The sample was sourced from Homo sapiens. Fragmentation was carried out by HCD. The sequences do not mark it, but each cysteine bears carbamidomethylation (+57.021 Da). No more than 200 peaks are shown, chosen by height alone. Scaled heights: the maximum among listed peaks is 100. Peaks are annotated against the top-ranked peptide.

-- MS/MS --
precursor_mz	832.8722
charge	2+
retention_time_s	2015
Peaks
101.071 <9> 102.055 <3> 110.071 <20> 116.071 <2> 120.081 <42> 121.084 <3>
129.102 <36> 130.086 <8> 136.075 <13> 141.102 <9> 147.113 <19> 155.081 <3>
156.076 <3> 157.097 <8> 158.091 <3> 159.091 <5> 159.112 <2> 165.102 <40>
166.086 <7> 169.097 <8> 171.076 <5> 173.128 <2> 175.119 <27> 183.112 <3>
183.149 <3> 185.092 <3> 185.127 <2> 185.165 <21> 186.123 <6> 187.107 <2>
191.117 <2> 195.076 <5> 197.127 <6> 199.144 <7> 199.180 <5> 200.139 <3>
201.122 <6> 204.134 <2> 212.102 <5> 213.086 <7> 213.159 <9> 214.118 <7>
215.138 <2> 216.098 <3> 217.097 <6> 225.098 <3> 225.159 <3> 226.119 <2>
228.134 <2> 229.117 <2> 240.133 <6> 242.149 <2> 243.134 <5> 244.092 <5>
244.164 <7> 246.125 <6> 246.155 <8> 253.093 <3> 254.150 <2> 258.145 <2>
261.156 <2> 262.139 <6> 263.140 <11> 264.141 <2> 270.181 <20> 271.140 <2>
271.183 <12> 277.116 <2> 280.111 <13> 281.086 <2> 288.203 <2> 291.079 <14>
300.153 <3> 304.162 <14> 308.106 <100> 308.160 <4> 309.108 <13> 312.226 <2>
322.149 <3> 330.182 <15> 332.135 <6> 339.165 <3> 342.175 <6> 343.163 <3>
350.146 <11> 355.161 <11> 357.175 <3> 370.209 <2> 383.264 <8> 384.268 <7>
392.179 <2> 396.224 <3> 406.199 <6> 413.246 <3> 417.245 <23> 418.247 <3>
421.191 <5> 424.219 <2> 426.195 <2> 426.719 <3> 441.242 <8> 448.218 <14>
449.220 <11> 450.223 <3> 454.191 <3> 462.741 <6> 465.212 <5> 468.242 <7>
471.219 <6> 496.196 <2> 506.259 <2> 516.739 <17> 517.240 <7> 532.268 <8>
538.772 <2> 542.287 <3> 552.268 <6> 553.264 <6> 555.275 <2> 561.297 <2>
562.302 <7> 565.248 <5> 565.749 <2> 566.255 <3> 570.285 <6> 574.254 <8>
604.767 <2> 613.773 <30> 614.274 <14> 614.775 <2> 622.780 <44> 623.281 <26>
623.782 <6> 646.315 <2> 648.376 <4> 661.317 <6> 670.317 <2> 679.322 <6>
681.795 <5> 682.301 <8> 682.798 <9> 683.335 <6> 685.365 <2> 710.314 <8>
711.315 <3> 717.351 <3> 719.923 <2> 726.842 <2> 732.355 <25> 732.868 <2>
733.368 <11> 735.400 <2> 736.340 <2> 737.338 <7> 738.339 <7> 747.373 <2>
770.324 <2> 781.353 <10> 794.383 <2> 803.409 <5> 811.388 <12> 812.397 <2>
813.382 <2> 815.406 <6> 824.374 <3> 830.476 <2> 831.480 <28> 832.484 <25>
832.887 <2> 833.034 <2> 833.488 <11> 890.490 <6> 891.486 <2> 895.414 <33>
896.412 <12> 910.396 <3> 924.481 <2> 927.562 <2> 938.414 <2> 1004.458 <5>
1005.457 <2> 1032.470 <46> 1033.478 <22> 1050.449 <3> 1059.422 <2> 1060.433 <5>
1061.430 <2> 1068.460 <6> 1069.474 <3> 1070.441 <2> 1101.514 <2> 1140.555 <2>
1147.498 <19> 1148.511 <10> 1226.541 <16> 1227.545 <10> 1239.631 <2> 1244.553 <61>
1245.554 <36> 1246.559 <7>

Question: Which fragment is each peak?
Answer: 102.055 -> imm. E; 110.071 -> imm. H; 120.081 -> imm. F; 121.084 -> imm. F isotope; 136.075 -> imm. Y; 158.091 -> y1-NH3; 175.119 -> y1; 185.092 -> internal PN(deam)-CO; 201.122 -> internal DL-CO; 213.086 -> internal PN(deam); 215.138 -> internal LE-CO; 225.098 -> internal N(deam)H-CO; 229.117 -> internal DL; 243.134 -> internal LE; 253.093 -> internal N(deam)H; 280.111 -> a2; 304.162 -> y2; 308.106 -> b2; 309.108 -> b2 isotope; 350.146 -> internal PN(deam)H; 417.245 -> y3; 418.247 -> y3 isotope; 421.191 -> b3; 516.739 -> y8²⁺; 517.240 -> y8²⁺ isotope; 532.268 -> y4; 565.248 -> y9-H2O²⁺; 565.749 -> y9-H2O²⁺ isotope; 566.255 -> y9-H2O²⁺ 2nd isotope; 574.254 -> y9²⁺; 613.773 -> y10-H2O²⁺; 614.274 -> y10-H2O²⁺ isotope; 614.775 -> y10-H2O²⁺ 2nd isotope; 622.780 -> y10²⁺; 623.281 -> y10²⁺ isotope; 623.782 -> y10²⁺ 2nd isotope; 661.317 -> y5; 670.317 -> y11-H2O²⁺; 679.322 -> y11²⁺; 732.355 -> y6; 770.324 -> b6; 895.414 -> y7; 896.412 -> y7 isotope; 1032.470 -> y8; 1033.478 -> y8 isotope; 1147.498 -> y9; 1148.511 -> y9 isotope; 1226.541 -> y10-H2O; 1227.545 -> y10-H2O isotope; 1244.553 -> y10; 1245.554 -> y10 isotope; 1246.559 -> y10 2nd isotope

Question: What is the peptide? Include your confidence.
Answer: {"FCIPN(deam)HYAEDLER": 0.99}

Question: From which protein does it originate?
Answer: Hypoxanthine-guanine phosphoribosyltransferase (HPRT1, P00492), residues 22 to 34.

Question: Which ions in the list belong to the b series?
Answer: b2, b3 and b6.

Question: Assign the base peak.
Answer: For m/z 308.106, the assignment is b2: the first 2 residues (FC), charge 1+.

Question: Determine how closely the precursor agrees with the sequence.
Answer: Using the theoretical m/z of 832.8723, one obtains an error of -0.1 ppm.